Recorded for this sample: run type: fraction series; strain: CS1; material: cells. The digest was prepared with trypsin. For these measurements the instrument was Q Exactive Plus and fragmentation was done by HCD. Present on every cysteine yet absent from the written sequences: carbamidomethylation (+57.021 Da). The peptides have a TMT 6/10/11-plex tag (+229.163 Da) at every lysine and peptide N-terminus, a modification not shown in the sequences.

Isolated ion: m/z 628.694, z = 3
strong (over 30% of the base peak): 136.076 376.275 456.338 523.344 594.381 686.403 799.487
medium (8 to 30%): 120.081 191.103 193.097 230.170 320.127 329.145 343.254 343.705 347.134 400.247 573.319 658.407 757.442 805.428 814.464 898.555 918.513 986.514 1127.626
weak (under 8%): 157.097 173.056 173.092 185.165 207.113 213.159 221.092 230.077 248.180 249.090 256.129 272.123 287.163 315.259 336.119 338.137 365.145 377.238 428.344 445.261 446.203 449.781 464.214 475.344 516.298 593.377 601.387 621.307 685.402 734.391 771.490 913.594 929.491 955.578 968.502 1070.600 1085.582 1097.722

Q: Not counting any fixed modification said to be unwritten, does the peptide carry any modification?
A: No modifications to list.

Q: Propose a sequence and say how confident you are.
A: TNAGLIVGDGYAFK (very high, 99%)

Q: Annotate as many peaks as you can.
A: 376.275 y(1) | 523.344 y(2) | 594.381 y(3) | 757.442 y(4) | 814.464 y(5) | 929.491 y(6) | 986.514 y(7) | 1085.582 y(8) | 445.261 b(2) | 516.298 b(3) | 573.319 b(4) | 686.403 b(5) | 799.487 b(6) | 898.555 b(7) | 955.578 b(8) | 1070.600 b(9) | 1127.626 b(10) | 968.502 y(7)-H2O | 658.407 a(5) | 771.490 a(6) | 157.097 VG internal | 173.056 GD internal | 185.165 IV-CO internal | 193.097 GY-CO internal | 213.159 IV internal | 221.092 GY internal | 230.077 GDG internal | 272.123 VGD internal | 329.145 VGDG internal | 336.119 DGY internal | 120.081 immonium F | 136.076 immonium Y | 230.170 cleaved tag

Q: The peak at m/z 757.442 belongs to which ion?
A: The signal at m/z 757.442 is annotated y(4): the last 4 residues (YAFK), charge 1+.

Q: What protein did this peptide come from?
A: Formate dehydrogenase-N subunit alpha (fdnG, A0ABX6NIA5), residues 298 to 311.

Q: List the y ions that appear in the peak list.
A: y1, y2, y3, y4, y5, y6, y7 and y8.

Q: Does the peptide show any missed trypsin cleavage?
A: None present.